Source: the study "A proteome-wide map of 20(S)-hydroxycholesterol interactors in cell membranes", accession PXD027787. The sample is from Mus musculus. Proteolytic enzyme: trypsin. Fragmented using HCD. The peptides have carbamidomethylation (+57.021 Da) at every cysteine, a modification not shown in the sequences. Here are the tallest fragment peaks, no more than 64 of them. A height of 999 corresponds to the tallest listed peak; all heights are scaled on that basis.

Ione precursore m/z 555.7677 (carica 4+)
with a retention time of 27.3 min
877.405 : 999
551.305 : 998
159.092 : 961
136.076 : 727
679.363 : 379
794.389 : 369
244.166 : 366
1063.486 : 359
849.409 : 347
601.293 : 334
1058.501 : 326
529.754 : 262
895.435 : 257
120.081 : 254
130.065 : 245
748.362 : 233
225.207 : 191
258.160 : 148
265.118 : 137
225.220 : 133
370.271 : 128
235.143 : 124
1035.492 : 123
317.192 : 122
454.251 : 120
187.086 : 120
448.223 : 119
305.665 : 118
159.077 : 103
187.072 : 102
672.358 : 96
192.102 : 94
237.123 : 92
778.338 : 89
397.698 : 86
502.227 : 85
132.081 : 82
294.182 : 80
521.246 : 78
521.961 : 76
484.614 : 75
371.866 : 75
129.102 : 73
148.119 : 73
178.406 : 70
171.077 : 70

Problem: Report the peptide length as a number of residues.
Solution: Residues: 18.

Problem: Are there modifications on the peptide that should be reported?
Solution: Modifications to report: none.

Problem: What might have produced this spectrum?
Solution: VSREEFEWVYTDQPHAAR
Posterior probability: 0.99

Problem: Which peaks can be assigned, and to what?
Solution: 317.19 is y3+, 454.25 is y4+, 551.31 is y5+, 679.36 is y6+, 794.39 is y7+, 397.70 is y7++, 895.44 is y8+, 448.22 is y8++, 1058.50 is y9+, 529.75 is y9++, 601.29 is b5+, 748.36 is b6+, 877.41 is b7+, 1063.49 is b8+, 521.25 is y9-NH3++, 849.41 is a7+, 1035.49 is a8+, 237.12 is int. YT-CO, 265.12 is int. YT, 502.23 is int. SREE, 120.08 is immonium F, 136.08 is immonium Y, 159.09 is immonium W

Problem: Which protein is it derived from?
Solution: Sphingolipid delta(4)-desaturase DES1 (Degs1, O09005), residues 5 to 22.